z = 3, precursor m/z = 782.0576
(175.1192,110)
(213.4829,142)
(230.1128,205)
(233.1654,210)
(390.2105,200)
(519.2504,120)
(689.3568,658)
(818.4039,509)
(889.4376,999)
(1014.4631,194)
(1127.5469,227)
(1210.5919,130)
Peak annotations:
m/z 889.4376: y8+
m/z 689.3568: y6+
m/z 818.4039: y7+
m/z 1127.5469: b9+
m/z 233.1654: a2+
m/z 230.1128: internal TQ
m/z 390.2105: y3+
m/z 1014.4631: b8+
m/z 1210.5919: b10-H2O+
m/z 519.2504: y4+
m/z 175.1192: y1+
Possible identities:
1. FIDSWHDLLTQVAEGLESQR (confidence 0.90)
Monoisotopic mass: 2343.1495 Da
Error: +0.6 ppm
Cleavages seen: 8 of 19
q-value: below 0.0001
Protein match: Transaldolase (tal, A0ACD4BAX5)
Position in protein: 351-370

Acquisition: Species sampled: Microbacterium sp. Sample details: strain: Viu2A. For digestion, trypsin was used. Instrument = Q Exactive HF.